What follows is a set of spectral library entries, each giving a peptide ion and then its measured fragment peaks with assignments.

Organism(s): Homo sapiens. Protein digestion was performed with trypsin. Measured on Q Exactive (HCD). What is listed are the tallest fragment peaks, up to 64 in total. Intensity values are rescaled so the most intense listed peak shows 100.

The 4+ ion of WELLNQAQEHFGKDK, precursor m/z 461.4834
129.102 38 y1-H2O+
130.065 13
130.086 15 y1-NH3+
132.081 13
136.075 6
145.068 16
147.047 87
147.112 18 y1+
159.091 35 immonium W
167.055 6
170.060 20
173.128 9
183.076 7
189.094 12
191.073 37
198.127 11
199.180 7
200.102 8
215.138 9
216.101 12
226.082 8
235.099 8
249.097 9
252.097 23
253.096 7
262.139 21 y2+
267.112 13
272.176 7
288.133 12 a2+
299.102 13
316.128 76 b2+
341.016 6
359.027 100
366.190 13 y6++
378.139 12
384.190 14
409.224 17
412.186 20
421.709 13 y7-H2O++
429.087 69
429.209 55 b3+
445.119 11
447.251 19 y4+
448.211 7
476.735 9
477.229 14
485.740 25 y8-H2O++
486.233 39 y8-NH3++
494.744 11 y8++
525.274 8
530.263 29 y9++
542.297 13 b4+
585.280 9
585.780 16 y10-NH3++
594.323 31 y5+
618.818 7
623.313 10
629.338 6
630.342 12
634.289 11
731.380 17 y6+
732.394 6
842.402 8
860.422 12 y7+
Reliability: near certain

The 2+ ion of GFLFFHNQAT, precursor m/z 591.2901
84.045 9 immonium Q-NH3
84.081 11
86.097 100 immonium L/I
101.071 6 immonium Q
102.055 9 y1-H2O+
104.053 4
110.072 22 immonium H
120.066 24 y1+
120.081 81 immonium F
129.102 14
132.102 4
136.076 28
159.092 5
173.092 6 y2-H2O+
173.128 6
175.119 5
177.102 62 a2+
187.107 5
191.103 5 y2+
201.124 4
203.118 7
205.097 41 b2+
215.139 11
231.114 6
233.165 10 int FL-CO
242.150 4
243.109 5 int NQ
243.134 5
251.101 4
252.109 7 int HN
261.160 7 int FL
273.160 6
283.144 5
285.134 6 int FH
318.181 14 b3+
380.162 5
399.179 5 int FHN
432.202 11 int FFH
451.204 5 int HNQA
527.234 7 int FHNQ
545.288 4 int LFFH
546.238 5
553.244 3
563.273 5
570.264 10 y5+
598.272 7
659.329 4
666.790 4
674.302 12
676.355 5
700.309 4 y6-NH3+
712.434 7
717.331 9 y6+
728.309 5
745.342 9
748.320 5
787.387 8
847.369 5 y7-NH3+
858.422 5
864.403 10 y7+
871.398 4
880.436 3
977.481 4 y8+
991.479 4 b8+
Reliability: near certain

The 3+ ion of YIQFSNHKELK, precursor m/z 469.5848
101.071 10 immonium Q
102.056 4 immonium E
110.072 19 immonium H
119.050 5
120.081 21 immonium F
129.102 78 y1-H2O+
130.086 22 y1-NH3+
131.118 4
136.076 100 immonium Y
143.082 4
143.118 15
147.113 32 y1+
171.076 6
171.113 4
171.149 9
173.129 13
174.055 4
175.119 12
187.144 10
201.122 5
215.139 4
226.155 4
230.151 4
231.114 7
234.145 4
242.150 7 int IQ
244.165 7
248.139 5
248.161 13
249.160 60 a2+
260.197 14 y2+
277.155 7 b2+
371.230 4 y3-H2O+
389.240 4 y3+
420.220 4
428.243 5 y7++
436.212 6
437.251 4
501.771 10 y8++
517.334 4 y4+
548.285 8
548.779 9
556.794 17 y9-H2O++
557.291 32 y9-NH3++
566.300 5
591.326 12
596.271 4
615.356 4
622.344 6 y10++
654.395 7 y5+
662.398 10
690.396 16
725.335 7
739.379 6
763.443 4
791.445 7
792.432 4
836.367 4
854.380 7
855.479 9
856.448 5
871.419 6
967.464 6
1002.536 8 y8+
Reliability: near certain

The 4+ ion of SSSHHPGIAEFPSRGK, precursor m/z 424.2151
120.081 98 immonium F
129.066 10
129.102 37 y1-H2O+
130.086 11 y1-NH3+
136.076 11
141.102 9
143.117 7
145.097 9
147.076 15 a2+
147.113 14 y1+
155.081 9 int PG
159.112 8
173.092 8 int AE-CO
175.071 11 b2+
175.119 24
201.087 9 int AE
225.098 7 int SH
268.164 7 int PGI
272.663 28 y5++
291.180 13
305.176 10
309.681 7
345.650 10 b7++
346.197 12 y6++
362.155 7 int SHH
366.223 8
383.221 27
388.195 14
399.698 20
402.188 8 b8++
406.228 18
406.477 12
408.208 26
415.198 7
416.224 16
437.710 20 b9++
439.763 7
444.217 9
447.268 25 y4+
468.245 12 int PGIAE
479.274 11
484.258 8
484.759 19
493.261 39
502.231 15 b10++
508.224 13 a5+
508.949 13
527.956 10
535.816 7
536.219 15 b5+
541.298 8
542.797 20
544.320 100 y5+
592.327 7
593.331 9
601.310 8
674.391 7
691.388 15 y6+
749.444 8
765.436 18
798.380 8
820.459 12
829.397 7
891.464 8 y8+
Reliability: near certain

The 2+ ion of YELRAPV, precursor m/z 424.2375
61.707 3
69.071 2
70.066 20 immonium P
72.081 6 immonium V
76.045 2
84.045 3 immonium E-H2O
84.081 4
86.097 33 immonium L/I
88.040 1
91.055 1
102.055 7 immonium E
104.053 1
110.071 3
118.086 1 y1+
119.049 3
120.081 5
129.102 4
130.086 2
132.102 10
136.076 100 immonium Y
143.118 3
147.044 6
147.113 2
166.061 1
171.076 3
189.123 3
197.128 2 y2-H2O+
202.086 6
207.113 4
215.139 12 y2+
219.079 2
235.107 2
236.111 4
243.133 1 int EL
247.108 2
253.165 3
265.118 34 a2+
270.192 3 int LR
281.652 1 b4++
284.102 2
286.175 2 y3+
293.113 10 b2+
301.129 8
303.173 1
307.147 1
313.234 1
317.171 2 b5++
341.229 3 int LRA
351.698 1
399.234 2 int ELR
414.214 3
442.276 8 y4+
452.260 2
455.734 1
456.293 2
470.269 1 int ELRA
555.360 59 y5+
562.297 4 b4+
586.260 2
605.339 3 a5+
633.334 6 b5+
666.391 7 y6-H2O+
684.402 30 y6+
715.302 2
Reliability: near certain

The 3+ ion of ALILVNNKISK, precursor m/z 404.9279
84.045 8
84.081 13 immonium K-NH3
86.097 100 immonium L/I
87.056 2 immonium N
101.071 3
102.055 4
104.053 2
110.071 3
120.081 11
129.102 22 y1-H2O+
130.086 5 y1-NH3+
136.076 5
141.065 2
141.102 2
143.117 2
147.113 8 y1+
157.133 43 a2+
159.076 2
173.128 5 int IS-CO
175.119 7
183.149 2
185.128 13 b2+
185.165 10 int LV-CO
187.071 2
187.144 2
197.128 2
199.180 26 int LI-CO
200.139 2
201.123 3 int IS
213.160 3 int LV
214.117 2 int VN
227.175 12 int LI
229.093 2 int NN
234.144 5 y2+
243.147 2 int NK
245.076 2
269.106 2
288.202 2
317.192 2
340.160 2
347.228 2 y3+
352.208 2 y6++
357.186 3 int NNK
401.742 9 y7++
421.253 2
421.749 2
456.259 2 int VNNK
458.284 10 y8++
470.269 5 int NNKI
475.323 2 y4+
477.284 3
493.767 2
514.828 3 y9++
569.340 5
589.366 4 y5+
624.354 4
656.373 2
682.427 2
686.383 4 y6-NH3+
703.408 18 y6+
739.378 2
785.453 2 y7-NH3+
802.476 19 y7+
915.562 5 y8+
Reliability: near certain